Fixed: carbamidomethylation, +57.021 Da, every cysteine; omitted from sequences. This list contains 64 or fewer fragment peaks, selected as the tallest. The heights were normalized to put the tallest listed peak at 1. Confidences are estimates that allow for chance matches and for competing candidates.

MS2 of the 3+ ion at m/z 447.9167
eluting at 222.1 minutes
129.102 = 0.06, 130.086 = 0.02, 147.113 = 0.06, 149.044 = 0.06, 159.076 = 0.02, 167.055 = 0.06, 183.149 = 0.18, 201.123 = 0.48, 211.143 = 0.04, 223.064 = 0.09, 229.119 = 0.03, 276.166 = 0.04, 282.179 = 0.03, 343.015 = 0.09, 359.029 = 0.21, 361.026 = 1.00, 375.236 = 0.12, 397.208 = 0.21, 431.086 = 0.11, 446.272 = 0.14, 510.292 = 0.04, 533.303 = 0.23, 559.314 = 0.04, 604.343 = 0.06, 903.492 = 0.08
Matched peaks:
276.17	y2
375.24	y3
446.27	y4
533.30	y5
604.34	y6
903.49	y9
229.12	b2
510.29	b5
201.12	a2
282.18	internal-PLA
397.21	internal-PLAD
Potential peptides:
- DLPLADLASAVTR (prob. 95%)
PTMs: none
Chemical formula: C58H100N16O20
Theoretical neutral mass: 1340.7300 Da
Error: -1.3 ppm
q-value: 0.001
Source protein: Beta-ketothiolase BktB (bktB, Q88GH0)
Organism: Pseudomonas putida
Order taken from the database: D1-L2, P3-L4, D6-L7, T12-R13

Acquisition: This one is from Pseudomonas putida KT2440. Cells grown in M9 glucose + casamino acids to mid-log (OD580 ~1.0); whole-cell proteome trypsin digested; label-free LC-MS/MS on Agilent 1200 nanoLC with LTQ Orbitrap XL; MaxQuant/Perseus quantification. Sample details: strain: PaW85 (KT2440 isogenic); material: whole cells; genotype: rluA deletion; medium: M9 glucose + casamino acids; time: mid-log phase. Proteins were subjected to digestion with trypsin. Note that the instrument was LTQ Orbitrap XL.